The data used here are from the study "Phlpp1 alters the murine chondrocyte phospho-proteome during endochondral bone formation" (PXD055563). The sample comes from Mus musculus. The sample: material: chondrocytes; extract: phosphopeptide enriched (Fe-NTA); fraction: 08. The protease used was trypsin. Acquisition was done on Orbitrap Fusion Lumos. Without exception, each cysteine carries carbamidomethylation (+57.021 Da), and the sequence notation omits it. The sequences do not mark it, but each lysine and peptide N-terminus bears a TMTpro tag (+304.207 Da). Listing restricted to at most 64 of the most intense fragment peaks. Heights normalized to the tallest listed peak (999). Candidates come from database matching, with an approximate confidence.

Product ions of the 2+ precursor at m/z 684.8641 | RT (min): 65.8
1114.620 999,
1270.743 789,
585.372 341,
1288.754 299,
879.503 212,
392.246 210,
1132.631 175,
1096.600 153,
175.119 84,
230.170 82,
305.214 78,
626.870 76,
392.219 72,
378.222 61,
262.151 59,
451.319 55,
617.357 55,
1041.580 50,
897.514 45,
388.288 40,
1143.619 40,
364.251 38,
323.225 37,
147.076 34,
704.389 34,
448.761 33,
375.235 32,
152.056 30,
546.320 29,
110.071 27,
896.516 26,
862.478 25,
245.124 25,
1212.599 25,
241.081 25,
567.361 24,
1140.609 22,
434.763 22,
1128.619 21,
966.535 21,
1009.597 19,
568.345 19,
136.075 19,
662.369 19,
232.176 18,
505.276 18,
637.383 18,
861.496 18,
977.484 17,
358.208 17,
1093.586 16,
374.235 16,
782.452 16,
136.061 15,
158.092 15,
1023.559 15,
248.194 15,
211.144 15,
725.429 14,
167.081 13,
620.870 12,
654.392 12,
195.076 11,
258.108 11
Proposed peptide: SPGAS(+79.97)PLLSR [0.99]
Modifications: phosphorylation on S5; Elemental formula: C50[13C]7H99N14[15N]2O20P; Calculated monoisotopic mass: 1367.7135 Da; Mass error: +0.1 ppm; Share of listed intensity explained: 28%; Cleavages seen: 7 of 9; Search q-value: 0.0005; Residues the ladder does not order: P2-G3, P6-L7
Assigned peaks: 585.372 is y5; 879.503 is y9-H3PO4; 392.246 is b1; 175.119 is y1; 305.214 is whole tag; 262.151 is y2; 617.357 is b4; 364.251 is a1; 375.235 is y3; 546.320 is b3; 896.516 is b7-H3PO4; 245.124 is y2-NH3; 567.361 is y5-H2O; 1009.597 is b8-H3PO4; 568.345 is y5-NH3; 977.484 is y9; 358.208 is y3-NH3; 782.452 is y8-H3PO4; 158.092 is y1-NH3; 725.429 is y7-H3PO4; 654.392 is y6-H3PO4